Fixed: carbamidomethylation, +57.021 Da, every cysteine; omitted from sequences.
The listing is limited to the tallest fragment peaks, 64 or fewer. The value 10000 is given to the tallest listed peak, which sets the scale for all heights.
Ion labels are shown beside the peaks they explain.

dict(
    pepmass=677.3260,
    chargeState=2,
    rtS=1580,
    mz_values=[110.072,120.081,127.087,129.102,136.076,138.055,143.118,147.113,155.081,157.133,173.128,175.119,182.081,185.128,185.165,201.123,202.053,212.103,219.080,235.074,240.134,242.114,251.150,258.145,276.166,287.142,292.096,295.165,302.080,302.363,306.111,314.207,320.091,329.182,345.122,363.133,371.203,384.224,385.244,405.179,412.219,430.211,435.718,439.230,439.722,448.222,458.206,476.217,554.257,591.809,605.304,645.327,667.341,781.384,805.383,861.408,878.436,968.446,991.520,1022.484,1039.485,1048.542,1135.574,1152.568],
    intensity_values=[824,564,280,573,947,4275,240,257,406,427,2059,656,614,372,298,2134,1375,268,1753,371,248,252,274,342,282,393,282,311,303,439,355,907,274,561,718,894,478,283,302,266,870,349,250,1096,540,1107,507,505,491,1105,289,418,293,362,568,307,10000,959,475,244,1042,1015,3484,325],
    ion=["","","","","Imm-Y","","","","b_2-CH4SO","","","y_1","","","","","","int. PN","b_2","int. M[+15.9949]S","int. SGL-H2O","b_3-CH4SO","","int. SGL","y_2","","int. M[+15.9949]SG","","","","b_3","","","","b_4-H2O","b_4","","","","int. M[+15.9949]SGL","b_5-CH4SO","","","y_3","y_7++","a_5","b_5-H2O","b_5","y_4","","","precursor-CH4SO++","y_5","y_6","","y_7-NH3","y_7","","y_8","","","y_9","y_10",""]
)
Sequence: AM[+15.9949]SGLPNLDYTR (high)
Molecular formula: C57H92N16O20S
Calculated monoisotopic mass: 1352.6395 Da
Precursor mass error: -1.5 ppm
Explained intensity: 55%
Bonds covered: 10 of 11
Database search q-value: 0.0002
Observed mass: 1352.637 Da
Termini: one end was not made by the enzyme

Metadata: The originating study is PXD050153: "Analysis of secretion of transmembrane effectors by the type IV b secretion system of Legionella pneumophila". Sample species: Legionella pneumophila. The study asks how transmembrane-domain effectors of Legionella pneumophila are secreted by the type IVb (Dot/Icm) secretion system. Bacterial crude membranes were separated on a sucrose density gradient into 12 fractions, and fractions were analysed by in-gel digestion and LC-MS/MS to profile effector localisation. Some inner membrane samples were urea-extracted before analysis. The proteins underwent trypsin digestion. The peptide ions were fragmented by HCD; the mass spectrometer was Q Exactive.